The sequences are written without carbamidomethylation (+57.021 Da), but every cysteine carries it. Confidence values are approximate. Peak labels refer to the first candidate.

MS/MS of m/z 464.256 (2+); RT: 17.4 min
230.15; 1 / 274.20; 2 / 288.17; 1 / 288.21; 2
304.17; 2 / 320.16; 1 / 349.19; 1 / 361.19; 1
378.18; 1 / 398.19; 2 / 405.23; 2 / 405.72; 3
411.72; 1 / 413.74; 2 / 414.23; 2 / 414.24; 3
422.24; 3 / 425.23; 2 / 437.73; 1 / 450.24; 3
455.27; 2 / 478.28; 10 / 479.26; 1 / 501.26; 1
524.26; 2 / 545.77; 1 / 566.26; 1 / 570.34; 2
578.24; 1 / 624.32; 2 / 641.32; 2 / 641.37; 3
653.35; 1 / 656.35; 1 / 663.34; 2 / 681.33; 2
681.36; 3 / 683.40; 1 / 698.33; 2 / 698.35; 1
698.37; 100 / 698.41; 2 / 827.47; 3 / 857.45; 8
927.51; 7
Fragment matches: b2 at 230.15, GFV internal at 304.17, KGY internal at 349.19, y7-NH3²⁺ at 405.23, y7²⁺ at 413.74, a4 at 422.24, b4 at 450.24, y4 at 478.28, y5-NH3 at 624.32, y6-NH3 at 681.33, y6 at 698.37, parent at 927.51
Proposed peptide: TKGYGFVR
Probability correct: 85%
Lower-ranked matches: something else [15%]
Monoisotopic mass: 926.4974 Da | Matched intensity: 69% | Backbone bonds with an ion: 3 of 7 | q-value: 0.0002 | Measured neutral mass: 926.497 Da

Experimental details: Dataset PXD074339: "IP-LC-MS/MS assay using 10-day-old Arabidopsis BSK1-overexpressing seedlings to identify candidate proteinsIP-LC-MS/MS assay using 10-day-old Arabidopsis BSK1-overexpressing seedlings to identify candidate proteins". The biological source of the sample is Arabidopsis thaliana. Experimental condition: material: seedlings; time: 10 days; extract: anti-GFP immunoprecipitation. Digestion was done with trypsin. Setup: timsTOF Pro, CID.